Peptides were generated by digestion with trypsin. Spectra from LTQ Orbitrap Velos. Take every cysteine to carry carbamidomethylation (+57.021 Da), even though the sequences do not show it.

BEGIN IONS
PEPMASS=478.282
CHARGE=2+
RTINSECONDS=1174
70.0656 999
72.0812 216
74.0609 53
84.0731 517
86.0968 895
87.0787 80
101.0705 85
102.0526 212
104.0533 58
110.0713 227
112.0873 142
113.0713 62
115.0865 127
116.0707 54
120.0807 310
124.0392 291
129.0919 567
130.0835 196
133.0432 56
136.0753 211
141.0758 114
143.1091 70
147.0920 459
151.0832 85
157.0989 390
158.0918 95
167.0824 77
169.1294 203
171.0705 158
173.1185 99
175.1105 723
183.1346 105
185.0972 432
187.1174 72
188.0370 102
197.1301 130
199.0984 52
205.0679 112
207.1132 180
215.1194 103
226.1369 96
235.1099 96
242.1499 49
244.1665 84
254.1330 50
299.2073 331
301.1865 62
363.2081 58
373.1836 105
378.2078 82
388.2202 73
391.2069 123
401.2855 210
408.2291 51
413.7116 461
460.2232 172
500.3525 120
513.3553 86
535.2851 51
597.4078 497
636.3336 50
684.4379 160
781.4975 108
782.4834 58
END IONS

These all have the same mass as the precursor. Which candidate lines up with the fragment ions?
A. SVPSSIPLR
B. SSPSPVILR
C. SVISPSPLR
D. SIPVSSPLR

Answer: B
Matched b and y ions by option: 0 for A, 6 for B, 0 for C and 0 for D.

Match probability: 0.99
Assignments:
Imm-P	70.07
Imm-V	72.08
Imm-L/I	86.10
Imm-R-NH3	112.09
y1-NH3	158.09
y5++	299.21
y3	401.29
y4	500.35
y5	597.41
y6	684.44
y7	781.50